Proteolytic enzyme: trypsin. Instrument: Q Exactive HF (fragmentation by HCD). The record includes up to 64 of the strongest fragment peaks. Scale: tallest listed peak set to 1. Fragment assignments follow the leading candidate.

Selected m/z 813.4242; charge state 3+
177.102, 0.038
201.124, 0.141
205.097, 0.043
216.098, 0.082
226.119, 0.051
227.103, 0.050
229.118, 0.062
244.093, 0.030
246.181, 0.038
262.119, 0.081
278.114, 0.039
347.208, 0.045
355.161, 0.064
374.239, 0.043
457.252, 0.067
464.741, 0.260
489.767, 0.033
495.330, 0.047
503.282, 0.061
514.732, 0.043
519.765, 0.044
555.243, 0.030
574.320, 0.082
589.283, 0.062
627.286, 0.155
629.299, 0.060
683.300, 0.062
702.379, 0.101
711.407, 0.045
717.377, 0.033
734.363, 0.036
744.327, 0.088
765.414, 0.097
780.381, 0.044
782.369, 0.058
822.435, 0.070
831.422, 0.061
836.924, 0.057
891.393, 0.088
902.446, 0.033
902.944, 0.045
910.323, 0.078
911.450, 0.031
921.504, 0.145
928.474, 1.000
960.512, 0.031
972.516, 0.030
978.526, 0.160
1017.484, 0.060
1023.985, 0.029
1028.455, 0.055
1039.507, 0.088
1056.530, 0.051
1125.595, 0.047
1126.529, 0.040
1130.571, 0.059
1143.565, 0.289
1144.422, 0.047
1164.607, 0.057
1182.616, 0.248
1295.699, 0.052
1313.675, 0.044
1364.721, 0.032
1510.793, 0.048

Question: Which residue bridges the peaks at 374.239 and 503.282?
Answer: Subtraction gives 129.043, which matches the residue mass of glutamate (E) (129.043).

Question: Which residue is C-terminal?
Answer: Lysine (K)

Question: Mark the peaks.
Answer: 246.181 y2, 374.239 y3, 503.282 y4, 574.320 y5, 702.379 y6, 831.422 y7, 928.474 y8, 464.741 y8++, 1056.530 y9, 1143.565 y10, 1313.675 y12, 765.414 b7, 822.435 b8, 921.504 b9, 978.526 b10, 489.767 b10++, 1125.595 b11, 1182.616 b12, 1295.699 b13, 1510.793 b15, 911.450 y8-NH3, 1039.507 y9-NH3, 519.765 y9-H2O++, 1126.529 y10-NH3, 960.512 b10-H2O, 1164.607 b12-H2O, 1364.721 b14-H2O, 177.102 internal-GF-CO, 201.124 internal-VT, 205.097 internal-GF, 216.098 internal-SQ, 226.119 internal-QP, 227.103 internal-PE, 262.119 internal-GFG, 355.161 internal-QPE, 555.243 internal-PEQAE, 683.300 internal-PEQAEQ

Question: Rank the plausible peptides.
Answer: (-17.03)-QVTDKPIGVGFGISQPEQAEQVK - 99%